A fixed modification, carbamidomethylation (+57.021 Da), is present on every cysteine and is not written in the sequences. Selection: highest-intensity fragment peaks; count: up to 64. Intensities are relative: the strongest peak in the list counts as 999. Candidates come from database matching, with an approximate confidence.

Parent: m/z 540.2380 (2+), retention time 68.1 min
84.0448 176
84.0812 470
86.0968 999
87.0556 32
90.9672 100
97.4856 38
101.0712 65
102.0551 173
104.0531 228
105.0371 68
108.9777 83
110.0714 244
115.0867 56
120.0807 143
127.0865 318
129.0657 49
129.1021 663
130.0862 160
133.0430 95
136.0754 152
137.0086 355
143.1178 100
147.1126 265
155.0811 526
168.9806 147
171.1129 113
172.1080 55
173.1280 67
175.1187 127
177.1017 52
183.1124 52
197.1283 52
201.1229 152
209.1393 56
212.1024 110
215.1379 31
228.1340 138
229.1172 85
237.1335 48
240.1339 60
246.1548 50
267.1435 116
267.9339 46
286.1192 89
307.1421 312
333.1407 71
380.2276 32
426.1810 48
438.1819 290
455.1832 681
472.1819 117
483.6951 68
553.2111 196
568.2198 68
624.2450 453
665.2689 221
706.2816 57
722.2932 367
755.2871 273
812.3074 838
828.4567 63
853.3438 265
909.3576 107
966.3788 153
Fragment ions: 147.11 is y1; 307.14 is y2; 438.18 is y3; 553.21 is y4; 624.25 is y5; 755.29 is y6; 812.31 is y7; 909.36 is y8; 455.18 is y8++; 966.38 is y9; 483.70 is y9++; 171.11 is b2; 129.10 is y1-H2O; 130.09 is y1-NH3; 143.12 is a2; 127.09 is GP-CO internal; 155.08 is GP internal; 212.10 is GPG internal; 286.12 is PGM internal; 472.18 is PGMAD internal; 84.08 is imm. K-NH3; 86.10 is imm. L/I; 104.05 is imm. M; 133.04 is imm. C(cam)
Match: LGPGMADMCK, 99%
Modified residues: only the fixed ones | Elemental formula: C43H74N12O14S3 | Matched intensity: 64% | Cleavages seen: 9 of 9 | Precursor neutral mass: 1078.461 Da | Order taken from the database: none

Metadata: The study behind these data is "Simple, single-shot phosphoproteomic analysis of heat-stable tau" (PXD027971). The study's record names Macaca mulatta and Rattus norvegicus. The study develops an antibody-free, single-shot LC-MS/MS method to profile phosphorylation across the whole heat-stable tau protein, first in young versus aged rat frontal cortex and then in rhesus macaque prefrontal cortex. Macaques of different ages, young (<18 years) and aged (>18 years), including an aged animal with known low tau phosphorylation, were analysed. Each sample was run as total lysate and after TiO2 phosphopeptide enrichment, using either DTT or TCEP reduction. Experimental condition: material: dorsolateral prefrontal cortex; time: 15.5 years of age; age group: young; extract: heat-stable fraction, total lysate (unenriched). Digestion protease: trypsin. The data come from Q Exactive.